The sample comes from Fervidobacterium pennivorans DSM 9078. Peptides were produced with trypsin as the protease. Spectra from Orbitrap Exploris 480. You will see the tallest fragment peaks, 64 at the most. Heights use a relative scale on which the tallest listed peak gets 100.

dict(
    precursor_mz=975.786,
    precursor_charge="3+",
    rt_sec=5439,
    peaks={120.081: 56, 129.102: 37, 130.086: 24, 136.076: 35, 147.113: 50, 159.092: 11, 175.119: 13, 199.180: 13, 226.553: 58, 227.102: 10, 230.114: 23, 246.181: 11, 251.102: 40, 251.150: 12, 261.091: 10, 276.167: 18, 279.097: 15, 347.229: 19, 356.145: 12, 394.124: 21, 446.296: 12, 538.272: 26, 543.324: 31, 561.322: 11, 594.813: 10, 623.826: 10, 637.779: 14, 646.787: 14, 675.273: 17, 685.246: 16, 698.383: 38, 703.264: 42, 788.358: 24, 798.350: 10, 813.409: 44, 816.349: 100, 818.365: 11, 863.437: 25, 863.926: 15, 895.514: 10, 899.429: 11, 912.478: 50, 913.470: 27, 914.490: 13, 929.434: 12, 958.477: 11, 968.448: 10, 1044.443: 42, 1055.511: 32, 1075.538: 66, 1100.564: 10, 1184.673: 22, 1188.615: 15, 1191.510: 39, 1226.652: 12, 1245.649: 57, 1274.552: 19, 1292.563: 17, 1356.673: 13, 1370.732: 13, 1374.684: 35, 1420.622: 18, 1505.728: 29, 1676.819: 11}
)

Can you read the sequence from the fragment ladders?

The precursor m/z of 975.786 at charge 3+ translates to a neutral mass of 2924.336 Da.

The y-ion series, read from the C-terminus, with a start of 19.018 (water plus a proton):
y1 147.113: +128.095 = K
y2 246.181: +99.068 = V
y3 347.229: +101.048 = T
y4 446.296: +99.067 = V
y5 561.322: +115.026 = D
y6 698.383: +137.061 = H
y7 813.409: +115.026 = D
y8 912.478: +99.069 = V
y9 1075.538: +163.060 = Y
y10 1188.615: +113.077 = L/I
y11 1245.649: +57.034 = G
y12 1374.684: +129.035 = E
y13 1505.728: +131.044 = M
Subtract the last y ion from the whole peptide (MH+): 1419.62 = a stretch of undetermined residues

The b series goes from the N-terminus, and its starting value is a proton (1.007):
b2 279.097: +278.090 = a gap that may be D + Y, or F + M, or M + M(+15.99) (this step gives no order)
b3 394.124: +115.027 = D
b(n) 703.264: +309.140 = a stretch of undetermined residues
b(n) 816.349: +113.085 = L/I
b(n) 1044.443: +228.094 = a gap that may be D + L/I, or E + V, or M + P, or N + N (this step gives no order)
b(n) 1191.510: +147.067 = F
b(n) 1292.563: +101.053 = T
b(n) 1420.622: +128.059 = Q

From these steps alone: [278.090]D[309.140]L[228.094]FTQMEGLYVDHDVTVK. Mass does not tell L from I, so L stands for either.

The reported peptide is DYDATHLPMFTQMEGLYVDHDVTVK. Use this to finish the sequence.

278.090: DY, 278.090 by calculation
309.140: ATH, 309.144 by calculation
228.094: PM, 228.093 by calculation
Its calculated mass is 2924.336 Da, and the precursor gives 2924.336.

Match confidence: almost certain
Annotated peaks: 120.081 [Imm-F], 129.102 [y1-H2O], 130.086 [y1-NH3], 136.076 [Imm-Y], 147.113 [y1], 230.114 [internal TQ], 246.181 [y2], 251.102 [a2], 251.150 [internal HL], 261.091 [b2-H2O], 279.097 [b2], 347.229 [y3], 394.124 [b3], 446.296 [y4], 538.272 [y9++], 561.322 [y5], 594.813 [y10++], 637.779 [b11-H2O++], 646.787 [b11++], 675.273 [a6], 698.383 [y6], 703.264 [b6], 788.358 [a7], 798.350 [b7-H2O], 813.409 [y7], 816.349 [b7], 912.478 [y8], 1044.443 [b9], 1055.511 [y18++], 1075.538 [y9], 1188.615 [y10], 1191.510 [b10], 1245.649 [y11], 1274.552 [b11-H2O], 1292.563 [b11], 1356.673 [y12-H2O], 1374.684 [y12], 1420.622 [b12], 1505.728 [y13]